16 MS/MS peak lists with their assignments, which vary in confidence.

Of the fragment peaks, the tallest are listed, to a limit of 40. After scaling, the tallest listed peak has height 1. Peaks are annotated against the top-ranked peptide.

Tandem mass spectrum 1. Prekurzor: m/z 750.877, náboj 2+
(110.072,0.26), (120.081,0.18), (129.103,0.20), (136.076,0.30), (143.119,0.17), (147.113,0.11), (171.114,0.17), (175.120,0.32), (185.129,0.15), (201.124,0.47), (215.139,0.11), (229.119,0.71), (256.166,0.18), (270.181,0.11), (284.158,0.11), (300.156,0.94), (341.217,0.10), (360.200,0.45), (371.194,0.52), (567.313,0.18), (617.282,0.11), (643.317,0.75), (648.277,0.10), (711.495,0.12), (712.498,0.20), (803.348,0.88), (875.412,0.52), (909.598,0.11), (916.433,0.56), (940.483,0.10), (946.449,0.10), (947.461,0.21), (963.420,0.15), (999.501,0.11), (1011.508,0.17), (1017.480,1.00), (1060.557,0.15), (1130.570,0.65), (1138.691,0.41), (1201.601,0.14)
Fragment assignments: 175.120 -> y1 | 185.129 -> int(LA) | 201.124 -> a2 | 215.139 -> int(LT) | 229.119 -> b2 | 256.166 -> int(LAA) | 300.156 -> b3 | 360.200 -> y4 | 371.194 -> b4 | 567.313 -> b6-H2O | 643.317 -> y7 | 803.348 -> y8 | 916.433 -> y9 | 1017.480 -> y10 | 1130.570 -> y11 | 1201.601 -> y12
Best hit: DLAALTLC[+57.0215]PADAGGR
Estimated confidence: very high, 99%

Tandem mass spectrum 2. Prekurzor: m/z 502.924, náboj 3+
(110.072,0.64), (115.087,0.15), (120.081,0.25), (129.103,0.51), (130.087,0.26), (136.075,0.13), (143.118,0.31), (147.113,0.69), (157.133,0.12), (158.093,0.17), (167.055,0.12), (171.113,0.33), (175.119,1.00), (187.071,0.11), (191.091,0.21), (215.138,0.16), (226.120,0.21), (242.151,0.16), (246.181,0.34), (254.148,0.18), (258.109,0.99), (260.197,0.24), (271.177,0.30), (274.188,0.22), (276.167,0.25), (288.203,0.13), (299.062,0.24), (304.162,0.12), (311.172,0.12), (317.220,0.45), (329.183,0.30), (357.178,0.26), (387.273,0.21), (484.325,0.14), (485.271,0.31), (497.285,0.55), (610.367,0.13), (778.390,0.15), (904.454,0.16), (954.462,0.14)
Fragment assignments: 110.072 -> imm H | 143.118 -> a2 | 158.093 -> y1-NH3 | 171.113 -> b2 | 175.119 -> y1 | 242.151 -> int(AVA) | 304.162 -> y2 | 357.178 -> int(DAVA) | 954.462 -> y8
Best hit: AVPDAVAVVHEDER
Estimated confidence: high, 90%

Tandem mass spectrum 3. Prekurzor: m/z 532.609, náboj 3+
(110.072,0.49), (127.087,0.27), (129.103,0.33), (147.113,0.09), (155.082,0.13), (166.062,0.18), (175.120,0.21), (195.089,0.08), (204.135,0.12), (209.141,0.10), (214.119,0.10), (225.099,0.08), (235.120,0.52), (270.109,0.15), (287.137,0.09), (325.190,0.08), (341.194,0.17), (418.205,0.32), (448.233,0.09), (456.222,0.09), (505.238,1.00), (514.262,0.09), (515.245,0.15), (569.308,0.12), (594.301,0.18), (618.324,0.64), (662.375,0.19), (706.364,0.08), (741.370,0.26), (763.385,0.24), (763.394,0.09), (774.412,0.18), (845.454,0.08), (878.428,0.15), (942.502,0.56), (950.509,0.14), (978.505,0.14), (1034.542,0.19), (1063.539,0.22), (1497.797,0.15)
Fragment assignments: 127.087 -> a2 | 155.082 -> b2 | 175.120 -> y1 | 270.109 -> b3 | 287.137 -> y2-NH3 | 325.190 -> int(PAGV) | 418.205 -> y4 | 505.238 -> y5 | 618.324 -> y6 | 774.412 -> y8 | 845.454 -> y9 | 942.502 -> y10 | 950.509 -> a10 | 978.505 -> b10
Best hit: GPDQQKPAGVLSGGER
Estimated confidence: very high, 99%

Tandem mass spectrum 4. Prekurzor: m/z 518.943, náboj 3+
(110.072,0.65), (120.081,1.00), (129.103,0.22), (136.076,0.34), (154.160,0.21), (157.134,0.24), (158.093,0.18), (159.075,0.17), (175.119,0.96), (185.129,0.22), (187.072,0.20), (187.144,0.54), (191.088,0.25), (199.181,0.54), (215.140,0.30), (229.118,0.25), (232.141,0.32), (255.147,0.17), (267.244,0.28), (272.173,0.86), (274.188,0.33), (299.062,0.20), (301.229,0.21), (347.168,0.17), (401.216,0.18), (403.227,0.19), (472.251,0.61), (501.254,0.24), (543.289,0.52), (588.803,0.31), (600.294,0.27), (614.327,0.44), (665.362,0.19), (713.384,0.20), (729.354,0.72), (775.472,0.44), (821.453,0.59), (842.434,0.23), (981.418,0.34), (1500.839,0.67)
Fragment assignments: 158.093 -> y1-NH3 | 175.119 -> y1 | 255.147 -> y2-NH3 | 272.173 -> y2 | 401.216 -> y3 | 472.251 -> y4 | 543.289 -> y5 | 600.294 -> b6 | 614.327 -> y6 | 713.384 -> b7 | 729.354 -> y7 | 842.434 -> y8
Best hit: ATGEQLLIDAAAEPR
Estimated confidence: very high, 99%

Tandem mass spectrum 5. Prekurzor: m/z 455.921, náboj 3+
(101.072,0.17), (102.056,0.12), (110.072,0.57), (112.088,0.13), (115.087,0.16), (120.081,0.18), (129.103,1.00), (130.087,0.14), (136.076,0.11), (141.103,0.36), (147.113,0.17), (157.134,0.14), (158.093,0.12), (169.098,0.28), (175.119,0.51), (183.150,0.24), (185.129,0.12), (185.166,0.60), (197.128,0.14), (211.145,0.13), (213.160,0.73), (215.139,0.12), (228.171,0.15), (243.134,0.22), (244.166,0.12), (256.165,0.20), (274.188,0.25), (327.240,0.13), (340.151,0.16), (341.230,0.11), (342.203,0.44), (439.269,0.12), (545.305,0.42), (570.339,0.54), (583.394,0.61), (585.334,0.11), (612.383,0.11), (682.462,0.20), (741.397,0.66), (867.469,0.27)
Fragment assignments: 110.072 -> imm H | 112.088 -> imm R-NH3 | 158.093 -> y1-NH3 | 175.119 -> y1 | 545.305 -> y5
Best hit: HDVIVSAVPATTR
Estimated confidence: low, 60%
Also possible: something else, low, 40%

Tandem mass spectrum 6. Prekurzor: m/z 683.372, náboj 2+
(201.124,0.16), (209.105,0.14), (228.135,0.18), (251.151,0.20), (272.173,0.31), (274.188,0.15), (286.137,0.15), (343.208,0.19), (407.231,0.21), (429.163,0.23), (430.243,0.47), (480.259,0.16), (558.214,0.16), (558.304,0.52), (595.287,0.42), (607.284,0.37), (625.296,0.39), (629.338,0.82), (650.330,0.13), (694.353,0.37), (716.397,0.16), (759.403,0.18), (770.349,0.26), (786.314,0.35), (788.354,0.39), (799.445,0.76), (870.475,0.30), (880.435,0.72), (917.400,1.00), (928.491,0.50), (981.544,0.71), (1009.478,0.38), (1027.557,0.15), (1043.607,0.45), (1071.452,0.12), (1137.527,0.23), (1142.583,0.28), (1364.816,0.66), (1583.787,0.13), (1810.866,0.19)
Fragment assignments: 407.231 -> y9++ | 870.475 -> y10
Best hit: [-17.0265]-QVLTAGGAPEALAGK
Estimated confidence: low, 60%
Also possible: something else, low, 40%

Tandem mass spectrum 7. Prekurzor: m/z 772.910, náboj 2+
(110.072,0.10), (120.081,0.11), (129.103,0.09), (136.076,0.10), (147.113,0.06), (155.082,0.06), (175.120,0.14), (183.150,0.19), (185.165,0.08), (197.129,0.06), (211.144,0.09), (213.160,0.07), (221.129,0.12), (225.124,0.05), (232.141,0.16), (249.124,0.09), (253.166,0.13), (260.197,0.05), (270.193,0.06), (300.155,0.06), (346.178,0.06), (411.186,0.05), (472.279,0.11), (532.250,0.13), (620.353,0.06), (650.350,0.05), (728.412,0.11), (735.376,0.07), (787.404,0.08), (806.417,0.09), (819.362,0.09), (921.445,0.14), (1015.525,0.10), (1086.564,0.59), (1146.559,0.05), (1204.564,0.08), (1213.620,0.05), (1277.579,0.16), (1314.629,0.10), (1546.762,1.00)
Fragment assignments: 120.081 -> imm F | 129.103 -> y1-H2O | 147.113 -> y1 | 221.129 -> a2 | 249.124 -> b2 | 346.178 -> b3 | 1086.564 -> y11
Best hit: TFPIPGLAENGIGMK
Estimated confidence: high, 90%

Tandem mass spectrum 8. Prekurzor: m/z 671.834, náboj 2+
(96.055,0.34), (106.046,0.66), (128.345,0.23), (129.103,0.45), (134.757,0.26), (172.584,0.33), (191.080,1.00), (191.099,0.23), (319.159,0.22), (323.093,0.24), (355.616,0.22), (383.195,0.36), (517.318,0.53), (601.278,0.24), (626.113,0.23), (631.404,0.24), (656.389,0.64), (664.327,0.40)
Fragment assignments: none made
Best hit: KM[+15.9949]SM[+15.9949]QLASKMR
Estimated confidence: very low, 25%
Also possible: KMSM[+15.9949]QLASKM[+15.9949]R, very low, 25%; KM[+15.9949]SMQLASKM[+15.9949]R, very low, 10%; something else, low, 40%
The peaks do not settle the modification site.

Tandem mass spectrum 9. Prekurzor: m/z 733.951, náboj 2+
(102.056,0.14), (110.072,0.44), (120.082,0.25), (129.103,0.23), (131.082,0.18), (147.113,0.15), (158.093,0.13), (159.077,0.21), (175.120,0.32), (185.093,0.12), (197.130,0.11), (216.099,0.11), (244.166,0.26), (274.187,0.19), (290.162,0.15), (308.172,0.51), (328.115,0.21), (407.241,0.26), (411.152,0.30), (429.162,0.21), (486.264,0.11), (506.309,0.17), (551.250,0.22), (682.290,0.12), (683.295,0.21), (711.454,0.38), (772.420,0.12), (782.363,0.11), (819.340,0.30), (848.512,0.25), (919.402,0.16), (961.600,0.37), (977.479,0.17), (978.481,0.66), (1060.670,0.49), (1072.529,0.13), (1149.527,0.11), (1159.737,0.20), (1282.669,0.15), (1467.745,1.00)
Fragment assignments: 110.072 -> imm H | 158.093 -> y1-NH3 | 175.120 -> y1 | 274.187 -> y2 | 290.162 -> b3-H2O | 308.172 -> b3 | 407.241 -> b4 | 506.309 -> b5 | 711.454 -> y6 | 848.512 -> y7 | 961.600 -> y8 | 1060.670 -> y9 | 1159.737 -> y10
Best hit: GIHVVIHPQVIVR
Estimated confidence: very high, 99%

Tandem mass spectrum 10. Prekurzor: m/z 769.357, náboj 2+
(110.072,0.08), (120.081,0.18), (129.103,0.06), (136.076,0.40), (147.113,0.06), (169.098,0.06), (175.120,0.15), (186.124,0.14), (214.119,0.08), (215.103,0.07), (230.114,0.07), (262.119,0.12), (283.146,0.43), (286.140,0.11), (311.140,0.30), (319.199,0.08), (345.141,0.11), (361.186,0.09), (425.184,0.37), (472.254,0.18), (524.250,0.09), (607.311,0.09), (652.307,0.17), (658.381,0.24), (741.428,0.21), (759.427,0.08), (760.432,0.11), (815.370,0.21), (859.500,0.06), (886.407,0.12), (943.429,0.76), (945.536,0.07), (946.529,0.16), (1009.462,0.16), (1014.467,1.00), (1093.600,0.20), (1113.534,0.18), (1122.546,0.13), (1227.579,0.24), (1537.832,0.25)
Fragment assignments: 120.081 -> imm F | 136.076 -> imm Y | 175.120 -> y1 | 186.124 -> int(NV-CO) | 214.119 -> int(NV) | 262.119 -> int(FN) | 283.146 -> a2 | 311.140 -> b2 | 361.186 -> y3 | 425.184 -> b3 | 524.250 -> b4 | 652.307 -> b6 | 815.370 -> y7 | 886.407 -> b8 | 943.429 -> b9 | 1014.467 -> b10 | 1113.534 -> y11 | 1227.579 -> y12
Best hit: YFNVAGAYGAYGER
Estimated confidence: very high, 99%

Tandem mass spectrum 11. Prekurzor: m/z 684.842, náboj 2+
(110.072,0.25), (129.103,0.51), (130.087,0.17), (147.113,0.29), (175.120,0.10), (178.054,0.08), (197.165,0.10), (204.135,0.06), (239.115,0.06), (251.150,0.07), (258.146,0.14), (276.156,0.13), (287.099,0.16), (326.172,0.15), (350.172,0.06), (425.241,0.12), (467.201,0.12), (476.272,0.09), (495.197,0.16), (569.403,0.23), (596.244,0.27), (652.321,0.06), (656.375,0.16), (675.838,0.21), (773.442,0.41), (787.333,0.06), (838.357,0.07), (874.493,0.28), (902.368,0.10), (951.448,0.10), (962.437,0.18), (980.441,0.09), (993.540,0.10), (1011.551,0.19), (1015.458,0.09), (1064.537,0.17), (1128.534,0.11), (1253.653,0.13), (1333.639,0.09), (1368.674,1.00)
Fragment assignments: 110.072 -> imm H | 129.103 -> y1-H2O | 130.087 -> y1-NH3 | 147.113 -> y1 | 239.115 -> int(HT) | 258.146 -> y2-H2O | 276.156 -> y2 | 287.099 -> b3 | 467.201 -> a5 | 476.272 -> y4 | 495.197 -> b5 | 596.244 -> b6 | 675.838 -> precursor-H2O++ | 773.442 -> y7 | 874.493 -> y8 | 962.437 -> b10-H2O | 980.441 -> b10 | 993.540 -> y9-H2O | 1011.551 -> y9 | 1253.653 -> y12 | 1368.674 -> precursor
Best hit: DGNAHTPSLSLEK
Estimated confidence: very high, 99%

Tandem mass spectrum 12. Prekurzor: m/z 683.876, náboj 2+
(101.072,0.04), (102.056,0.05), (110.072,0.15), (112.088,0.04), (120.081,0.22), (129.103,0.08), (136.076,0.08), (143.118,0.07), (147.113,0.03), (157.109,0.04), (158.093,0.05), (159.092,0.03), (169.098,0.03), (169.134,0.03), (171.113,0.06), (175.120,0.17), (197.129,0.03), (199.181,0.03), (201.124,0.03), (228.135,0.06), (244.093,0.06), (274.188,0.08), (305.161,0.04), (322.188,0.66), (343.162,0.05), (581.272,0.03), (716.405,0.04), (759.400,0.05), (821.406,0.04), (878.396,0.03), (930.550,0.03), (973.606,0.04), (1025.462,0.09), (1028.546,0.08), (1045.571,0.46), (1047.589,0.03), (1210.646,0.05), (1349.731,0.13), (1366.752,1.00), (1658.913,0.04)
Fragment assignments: 102.056 -> imm E | 112.088 -> imm R-NH3 | 120.081 -> imm F | 136.076 -> imm Y | 157.109 -> y1-H2O | 158.093 -> y1-NH3 | 175.120 -> y1 | 305.161 -> y2-NH3 | 322.188 -> y2 | 930.550 -> b8 | 1028.546 -> b9-NH3 | 1045.571 -> b9 | 1047.589 -> y9 | 1210.646 -> y10 | 1366.752 -> precursor
Best hit: RYLLALAEDFR
Estimated confidence: very high, 99%

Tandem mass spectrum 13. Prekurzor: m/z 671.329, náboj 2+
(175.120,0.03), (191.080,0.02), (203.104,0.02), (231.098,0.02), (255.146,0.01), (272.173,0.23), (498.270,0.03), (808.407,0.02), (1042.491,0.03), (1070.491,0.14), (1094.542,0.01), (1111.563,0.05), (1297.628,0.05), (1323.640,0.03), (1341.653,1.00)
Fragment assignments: 175.120 -> y1 | 203.104 -> a2 | 231.098 -> b2 | 255.146 -> y2-NH3 | 272.173 -> y2 | 498.270 -> y4 | 808.407 -> y7-NH3 | 1042.491 -> a10 | 1070.491 -> b10 | 1094.542 -> y10-NH3 | 1111.563 -> y10 | 1341.653 -> precursor
Best hit: TESAQGNRPEPR
Estimated confidence: high, 90%

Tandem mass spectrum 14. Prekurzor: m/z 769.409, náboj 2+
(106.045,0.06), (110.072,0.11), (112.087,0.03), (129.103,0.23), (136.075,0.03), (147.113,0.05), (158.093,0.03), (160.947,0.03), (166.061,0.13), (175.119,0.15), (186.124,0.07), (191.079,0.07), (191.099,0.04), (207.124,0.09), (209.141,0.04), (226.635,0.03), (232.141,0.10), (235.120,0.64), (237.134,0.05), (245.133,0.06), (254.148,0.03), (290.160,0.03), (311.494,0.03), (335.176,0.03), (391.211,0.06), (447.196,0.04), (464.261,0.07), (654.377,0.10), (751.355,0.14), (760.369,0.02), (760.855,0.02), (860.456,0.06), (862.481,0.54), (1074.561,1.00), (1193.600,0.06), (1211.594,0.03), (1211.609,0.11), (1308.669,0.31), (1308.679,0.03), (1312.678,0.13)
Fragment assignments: 110.072 -> imm H | 112.087 -> imm R-NH3 | 136.075 -> imm Y | 158.093 -> y1-NH3 | 175.119 -> y1 | 207.124 -> int(PH-CO) | 235.120 -> int(PH) | 447.196 -> int(PHPD) | 464.261 -> b4 | 862.481 -> y8 | 1074.561 -> y10 | 1193.600 -> y11-H2O | 1211.609 -> y11 | 1308.669 -> y12
Best hit: TKPHPDPYLTAAAR
Estimated confidence: high, 90%

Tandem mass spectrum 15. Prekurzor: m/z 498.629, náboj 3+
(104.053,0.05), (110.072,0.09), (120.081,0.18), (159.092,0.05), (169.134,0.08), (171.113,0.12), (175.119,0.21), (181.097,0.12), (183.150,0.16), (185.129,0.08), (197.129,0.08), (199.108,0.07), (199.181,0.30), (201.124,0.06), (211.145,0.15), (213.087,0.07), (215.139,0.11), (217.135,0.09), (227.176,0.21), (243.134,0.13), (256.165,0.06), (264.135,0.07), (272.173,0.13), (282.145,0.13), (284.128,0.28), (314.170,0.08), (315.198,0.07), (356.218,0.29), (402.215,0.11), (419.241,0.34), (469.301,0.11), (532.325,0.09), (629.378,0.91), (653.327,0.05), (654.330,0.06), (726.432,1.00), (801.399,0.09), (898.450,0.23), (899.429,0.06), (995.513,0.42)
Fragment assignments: 120.081 -> imm F | 171.113 -> int(PT-CO) | 175.119 -> y1 | 181.097 -> int(PT-H2O) | 183.150 -> int(LP-CO) | 199.108 -> int(PT) | 199.181 -> a2 | 211.145 -> int(LP) | 215.139 -> int(LE-CO) | 227.176 -> b2 | 243.134 -> int(LE) | 356.218 -> b3 | 402.215 -> y3-NH3 | 419.241 -> y3 | 469.301 -> b4 | 532.325 -> y4 | 629.378 -> y5 | 726.432 -> y6
Best hit: LLELPTTPPLPFR
Estimated confidence: very high, 99%

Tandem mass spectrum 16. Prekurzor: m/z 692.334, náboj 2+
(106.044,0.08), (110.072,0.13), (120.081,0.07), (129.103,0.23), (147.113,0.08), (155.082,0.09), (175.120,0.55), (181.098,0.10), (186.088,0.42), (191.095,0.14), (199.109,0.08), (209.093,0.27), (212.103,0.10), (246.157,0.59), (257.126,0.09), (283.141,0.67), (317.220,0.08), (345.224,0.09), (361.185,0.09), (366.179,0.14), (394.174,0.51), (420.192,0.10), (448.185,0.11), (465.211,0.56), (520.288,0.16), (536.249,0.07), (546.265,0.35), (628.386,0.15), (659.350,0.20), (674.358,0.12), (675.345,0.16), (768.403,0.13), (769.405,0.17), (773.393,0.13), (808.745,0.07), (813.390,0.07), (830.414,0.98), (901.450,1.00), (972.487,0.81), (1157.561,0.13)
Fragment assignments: 155.082 -> int(PG) | 175.120 -> y1 | 186.088 -> int(GQ) | 199.109 -> a2 | 209.093 -> b2-H2O | 246.157 -> y2 | 257.126 -> int(GQA) | 283.141 -> int(PGQ) | 361.185 -> y3 | 394.174 -> b4-H2O | 465.211 -> b5-H2O | 536.249 -> b6-H2O | 546.265 -> y5 | 659.350 -> y6 | 773.393 -> y7 | 813.390 -> y8-NH3 | 830.414 -> y8 | 901.450 -> y9 | 972.487 -> y10 | 1157.561 -> y12
Best hit: EPGQAAGNLGQDAR
Estimated confidence: very high, 99%

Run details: Origin (species): Streptomyces rimosus subsp. rimosus. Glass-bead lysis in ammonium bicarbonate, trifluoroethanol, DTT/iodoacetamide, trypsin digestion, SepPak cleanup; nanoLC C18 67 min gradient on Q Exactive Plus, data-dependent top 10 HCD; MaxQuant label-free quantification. Enzyme: trypsin. These are deconvoluted peaks, so an ion of higher charge, the precursor included, can appear at its 1+ m/z.